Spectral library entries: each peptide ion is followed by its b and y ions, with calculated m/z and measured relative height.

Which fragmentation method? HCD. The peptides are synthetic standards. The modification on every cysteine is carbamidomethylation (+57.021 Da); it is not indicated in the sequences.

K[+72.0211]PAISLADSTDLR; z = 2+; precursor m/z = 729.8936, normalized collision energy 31
175.119 64 y1
288.203 100 y2
298.176 9 b2
369.213 46 b3
403.230 1 y3
482.297 8 b4
504.278 1 y4
545.791 1 y10 2+
591.310 20 y5
629.836 7 y12 2+
706.337 10 y6
777.374 12 y7
868.477 1 b8
890.458 16 y8
955.509 3 b9
977.490 32 y9
1090.574 22 y10
1161.611 23 y11
1171.584 1 b11
1258.664 17 y12

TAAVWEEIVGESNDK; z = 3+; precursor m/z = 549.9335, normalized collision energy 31
147.113 57 y1
173.092 19 b2
262.140 24 y2
343.198 19 b4
374.677 4 y7 2+
376.183 6 y3
463.215 31 y4
560.262 4 y10 2+
592.257 10 y5
649.279 100 y6
653.302 3 y11 2+
658.320 8 b6
748.347 66 y7
787.362 29 b7
861.431 9 y8
900.446 1 b8
990.474 6 y9
999.515 2 b9

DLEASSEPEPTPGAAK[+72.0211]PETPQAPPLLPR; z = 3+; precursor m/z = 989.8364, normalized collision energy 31
175.119 36 y1
193.132 1 y3 2+
229.118 37 b2
272.172 71 y2
346.726 23 y6 2+
358.161 40 b3
385.256 19 y3
429.198 35 b4
446.274 3 y8 2+
494.801 18 y9 2+
498.340 7 y4
516.230 9 b5
545.324 8 y10 2+
595.393 8 y5
603.262 8 b6
692.445 76 y6
732.305 16 b7
763.482 19 y7
891.541 2 y8
906.504 30 y17 2+
988.594 62 y9
1089.641 17 y10
1118.602 7 y21 2+
1218.684 2 y11
1315.737 100 y12
1381.612 3 b14
1586.890 1 y14

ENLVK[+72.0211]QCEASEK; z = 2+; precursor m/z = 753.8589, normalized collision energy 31
147.113 80 y1
244.093 68 b2
276.155 26 y2
357.177 87 b3
363.187 18 y3
434.225 17 y4
456.245 1 b4
472.729 6 b7 2+
563.267 10 y5
656.361 100 b5
784.420 2 b6
851.356 1 y7
1051.472 3 y8
1144.530 1 b9
1231.562 2 b10

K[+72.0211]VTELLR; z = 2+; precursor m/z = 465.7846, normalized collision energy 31
175.119 15 y1
288.203 4 y2
300.192 12 b2
401.239 4 b3
401.287 8 y3
530.282 1 b4
530.330 9 y4
631.377 100 y5
643.366 1 b5
730.446 22 y6
756.450 1 b6

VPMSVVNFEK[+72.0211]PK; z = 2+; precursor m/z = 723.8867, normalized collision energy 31
147.113 38 y1
197.128 83 b2
244.166 80 y2
328.169 9 b3
415.201 40 b4
444.282 33 y3
514.269 34 b5
573.324 20 y4
613.338 13 b6
625.826 3 y10 2+
674.352 57 y11 2+
720.393 37 y5
727.381 4 b7
834.436 73 y6
874.449 4 b8
933.504 81 y7
1003.492 2 b9
1032.572 29 y8
1119.604 100 y9
1203.608 1 b10
1250.645 40 y10
1347.698 12 y11